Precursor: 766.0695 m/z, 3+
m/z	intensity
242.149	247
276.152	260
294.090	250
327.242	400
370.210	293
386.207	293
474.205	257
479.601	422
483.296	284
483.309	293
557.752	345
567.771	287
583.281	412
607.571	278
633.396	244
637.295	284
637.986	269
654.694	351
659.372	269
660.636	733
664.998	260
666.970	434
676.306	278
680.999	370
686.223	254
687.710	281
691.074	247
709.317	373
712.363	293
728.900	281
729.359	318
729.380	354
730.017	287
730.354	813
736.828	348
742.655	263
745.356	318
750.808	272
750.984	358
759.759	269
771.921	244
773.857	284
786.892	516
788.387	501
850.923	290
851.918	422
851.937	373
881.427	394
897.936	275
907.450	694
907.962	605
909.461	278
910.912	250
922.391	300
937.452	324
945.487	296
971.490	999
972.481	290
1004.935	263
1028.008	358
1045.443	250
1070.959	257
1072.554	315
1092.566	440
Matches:
* IGALQLQLSQLHEQC[+71.0371]SSLEK (prob. 0.90)
Theoretical neutral mass: 2295.1893 Da
Mass error: -1.1 ppm
Backbone bonds with an ion: 7 of 19
Protein match: RUN and FYVE domain-containing protein 1 (RUFY1, Q96T51)
Stretches of unproven order: I1-A3, S9-L18, E19-K20
Ions assigned:
242.149  b_3
276.152  y_2
370.210  internal QLQ
483.296  b_5
557.752  y_9-NH3²⁺
730.354  y_12²⁺
771.921  b_14-NH3²⁺
786.892  y_13²⁺
850.923  y_14²⁺
907.450  y_15²⁺
945.487  b_17-H2O²⁺
971.490  y_16²⁺

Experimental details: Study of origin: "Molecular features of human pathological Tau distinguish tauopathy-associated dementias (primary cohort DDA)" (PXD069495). Sample species: Homo sapiens. Experimental condition: material: cerebral cortex; clinical group: chronic traumatic encephalopathy; extract: sarkosyl-insoluble fraction. Digest: trypsin. The spectra were recorded on timsTOF Pro.